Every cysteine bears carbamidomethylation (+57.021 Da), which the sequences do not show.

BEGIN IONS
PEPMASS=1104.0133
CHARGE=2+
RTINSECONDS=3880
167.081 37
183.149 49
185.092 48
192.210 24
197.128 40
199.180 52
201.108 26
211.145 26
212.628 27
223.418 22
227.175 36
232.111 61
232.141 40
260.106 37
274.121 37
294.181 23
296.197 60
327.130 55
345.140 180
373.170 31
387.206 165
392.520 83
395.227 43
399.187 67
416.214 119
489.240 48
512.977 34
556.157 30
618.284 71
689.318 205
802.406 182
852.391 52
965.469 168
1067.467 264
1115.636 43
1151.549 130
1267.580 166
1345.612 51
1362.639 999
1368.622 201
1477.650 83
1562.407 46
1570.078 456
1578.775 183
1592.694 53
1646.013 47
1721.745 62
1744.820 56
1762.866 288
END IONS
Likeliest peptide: ILCVEDDPNWYLAEQEGR [fairly high, 90%]
Molecular formula: C96H143N25O33S
Error: +5.4 ppm
Explained intensity: 48%
Bonds covered: 13 of 17
Protein match: Growth factor receptor-bound protein, putative (G4M1G7)
Location: 27-44
Protein's organism: Schistosoma mansoni
Ion assignments:
232.141 → y2
489.240 → y4
618.284 → y5
689.318 → y6
802.406 → y7
965.469 → y8
1151.549 → y9
1362.639 → y11
1477.650 → y12
1592.694 → y13
1721.745 → y14
227.175 → b2
387.206 → b3
1345.612 → y11-NH3
199.180 → a2
232.111 → int CV-CO
260.106 → int CV
274.121 → int LC
327.130 → int DPN

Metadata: The origin of the sample is Schistosoma mansoni. The sample: material: esophageal fragment of adult worm; time: adult, 45 days after mouse infection. Proteins were digested with trypsin. Acquisition instrument: Q Exactive HF.